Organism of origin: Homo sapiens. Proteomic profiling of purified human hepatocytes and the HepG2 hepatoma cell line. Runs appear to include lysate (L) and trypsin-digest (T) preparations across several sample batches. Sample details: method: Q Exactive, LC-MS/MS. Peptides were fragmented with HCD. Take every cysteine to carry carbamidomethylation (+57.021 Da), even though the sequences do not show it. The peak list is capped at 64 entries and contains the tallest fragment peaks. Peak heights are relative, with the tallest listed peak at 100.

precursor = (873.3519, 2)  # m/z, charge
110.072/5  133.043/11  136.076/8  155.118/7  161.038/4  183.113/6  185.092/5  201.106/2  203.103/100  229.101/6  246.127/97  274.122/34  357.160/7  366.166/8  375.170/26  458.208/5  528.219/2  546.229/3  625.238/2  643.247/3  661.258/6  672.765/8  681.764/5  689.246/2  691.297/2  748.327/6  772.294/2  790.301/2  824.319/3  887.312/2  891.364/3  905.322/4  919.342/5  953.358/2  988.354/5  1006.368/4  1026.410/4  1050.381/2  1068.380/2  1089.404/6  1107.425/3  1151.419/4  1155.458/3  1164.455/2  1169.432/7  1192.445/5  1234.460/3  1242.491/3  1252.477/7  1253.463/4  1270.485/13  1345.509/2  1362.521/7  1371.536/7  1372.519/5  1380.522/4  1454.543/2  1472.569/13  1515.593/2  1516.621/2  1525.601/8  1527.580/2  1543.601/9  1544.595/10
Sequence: CLTTDEYDGHSTYPS 0.99
Modifications: only the fixed ones; Monoisotopic mass: 1744.6886 Da; Precursor mass error: +0.3 ppm; Explained intensity: 76%; Bonds covered: 10 of 14; Protein match: Flavin reductase (NADPH) (BLVRB, P30043); Observed mass: 1744.689 Da
Fragment assignments: immonium H 110.07, a1 133.04, immonium Y 136.08, y2-H2O 185.09, y2 203.10, a2 246.13, b2 274.12, b3-H2O 357.16, y3 366.17, b3 375.17, b4-H2O 458.21, b12-H2O(2+) 681.76, y6 691.30, y7 748.33, b13(2+) 772.29, y9 1026.41, y10 1155.46, a10 1164.46, b10 1192.45, y11-H2O 1252.48, y11 1270.49, b12-H2O 1362.52, y12 1371.54, b12 1380.52, y13 1472.57, b13-H2O 1525.60, b13 1543.60, b13 M+1 1544.60